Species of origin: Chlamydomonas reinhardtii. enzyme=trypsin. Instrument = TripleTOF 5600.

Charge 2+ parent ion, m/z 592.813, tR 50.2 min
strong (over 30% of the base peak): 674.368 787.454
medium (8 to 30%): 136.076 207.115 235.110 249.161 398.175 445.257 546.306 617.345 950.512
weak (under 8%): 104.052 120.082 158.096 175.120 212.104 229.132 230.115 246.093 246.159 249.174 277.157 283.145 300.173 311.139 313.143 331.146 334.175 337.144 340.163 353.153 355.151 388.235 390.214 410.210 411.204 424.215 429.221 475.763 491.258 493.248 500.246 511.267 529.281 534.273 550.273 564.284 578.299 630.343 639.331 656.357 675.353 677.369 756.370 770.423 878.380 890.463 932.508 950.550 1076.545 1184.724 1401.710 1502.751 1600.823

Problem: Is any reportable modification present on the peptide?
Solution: The answer is no.

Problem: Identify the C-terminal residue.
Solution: Arginine, R.

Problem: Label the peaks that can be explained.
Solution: y1 = 175.120 | y2 = 246.159 | y4 = 388.235 | y5 = 445.257 | y6 = 546.306 | y7 = 617.345 | y8 = 674.368 | y9 = 787.454 | y10 = 950.512 | y10++ = 475.763 | b2 = 235.110 | b3 = 398.175 | b4 = 511.267 | y1-NH3 = 158.096 | y2-NH3 = 229.132 | y3-NH3 = 300.173 | y6-NH3 = 529.281 | y8-H2O = 656.357 | y9-NH3 = 770.423 | y10-H2O = 932.508 | b4-H2O = 493.248 | b5-H2O = 550.273 | a2 = 207.115 | int. GAT-H2O = 212.104 | int. GAT = 230.115 | int. YL-CO = 249.161 | int. YL = 277.157 | F immonium = 120.082 | Y immonium = 136.076

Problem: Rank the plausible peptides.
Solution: SFYLGATGAAAR
Match probability: 99%

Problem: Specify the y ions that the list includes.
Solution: y1, y2, y4, y5, y6, y7, y8, y9 and y10.

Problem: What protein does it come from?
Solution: Uncharacterized protein (CHLRE_11g467617v5, A0A2K3D7G8), residues 164 to 175.

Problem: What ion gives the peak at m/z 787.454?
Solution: m/z 787.454 represents y9, namely the last 9 residues (LGATGAAAR), charge 1+.

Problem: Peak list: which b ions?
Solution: b2, b3 and b4.